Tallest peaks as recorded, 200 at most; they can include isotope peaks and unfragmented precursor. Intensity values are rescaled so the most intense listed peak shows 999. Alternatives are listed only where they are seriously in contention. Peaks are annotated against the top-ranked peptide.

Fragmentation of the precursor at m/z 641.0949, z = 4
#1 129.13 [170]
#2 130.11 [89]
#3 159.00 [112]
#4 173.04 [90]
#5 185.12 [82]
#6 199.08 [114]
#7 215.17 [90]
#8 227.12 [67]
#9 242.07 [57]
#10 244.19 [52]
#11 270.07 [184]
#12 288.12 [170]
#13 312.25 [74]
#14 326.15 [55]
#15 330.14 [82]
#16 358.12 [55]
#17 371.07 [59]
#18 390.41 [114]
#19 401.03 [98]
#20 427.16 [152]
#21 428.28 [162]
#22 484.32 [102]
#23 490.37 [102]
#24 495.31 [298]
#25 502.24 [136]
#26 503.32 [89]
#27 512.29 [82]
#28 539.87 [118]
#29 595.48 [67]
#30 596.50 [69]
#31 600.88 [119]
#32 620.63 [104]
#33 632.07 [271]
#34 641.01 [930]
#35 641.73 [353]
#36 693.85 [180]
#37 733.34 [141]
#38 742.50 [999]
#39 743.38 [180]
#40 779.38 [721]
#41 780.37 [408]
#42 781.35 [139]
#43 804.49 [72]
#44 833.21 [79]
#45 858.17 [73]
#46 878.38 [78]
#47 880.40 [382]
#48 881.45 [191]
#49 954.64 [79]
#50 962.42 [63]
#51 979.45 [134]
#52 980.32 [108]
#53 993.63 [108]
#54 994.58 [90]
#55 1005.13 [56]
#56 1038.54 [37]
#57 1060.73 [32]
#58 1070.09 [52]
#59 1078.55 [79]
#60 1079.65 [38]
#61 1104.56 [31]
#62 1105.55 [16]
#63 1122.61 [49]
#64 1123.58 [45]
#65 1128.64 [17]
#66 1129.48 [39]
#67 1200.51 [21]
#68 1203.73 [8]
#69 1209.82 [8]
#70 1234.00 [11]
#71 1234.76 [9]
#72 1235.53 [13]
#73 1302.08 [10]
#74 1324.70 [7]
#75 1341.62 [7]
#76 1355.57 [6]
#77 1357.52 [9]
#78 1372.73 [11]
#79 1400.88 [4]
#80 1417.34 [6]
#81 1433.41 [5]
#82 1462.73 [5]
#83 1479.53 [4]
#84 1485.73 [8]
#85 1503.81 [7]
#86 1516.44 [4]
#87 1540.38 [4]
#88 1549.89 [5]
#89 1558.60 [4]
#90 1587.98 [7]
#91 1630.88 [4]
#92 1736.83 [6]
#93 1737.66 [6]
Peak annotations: {"742.50": "y14++", "880.40": "b8", "495.31": "y14+++", "632.07": "b12++", "693.85": "y13++", "129.13": "y1-H2O", "733.34": "b7-H2O or y14-H2O++", "979.45": "b9", "600.88": "y11++", "539.87": "b10++", "199.08": "b2", "993.63": "b19++", "490.37": "b9++", "954.64": "y18++", "1078.55": "b10", "312.25": "b3", "962.42": "b9-NH3", "1005.13": "y19++", "1129.48": "y10", "1079.65": "b10 isotope", "1200.51": "y11", "1503.81": "b15"}
Match: TPIIKTPEVVPSVAAEESHRGSEK
Match confidence: 99%
Could also be: none in contention
Formula: C111H185N31O38 | Error: +0.3 ppm | Protein's organism: Mus musculus

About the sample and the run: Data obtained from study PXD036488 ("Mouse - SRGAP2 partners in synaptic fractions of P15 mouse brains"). Sampled organism(s): Mus musculus. Sample details: strain: Swiss; material: brain synaptic membrane fraction; time: postnatal day 15; extract: co-immunoprecipitation, on-bead tryptic digest. Enzyme used for proteolysis: trypsin. Data were collected with HCD fragmentation on Orbitrap Fusion. Fragment m/z values are accurate only to about 0.5.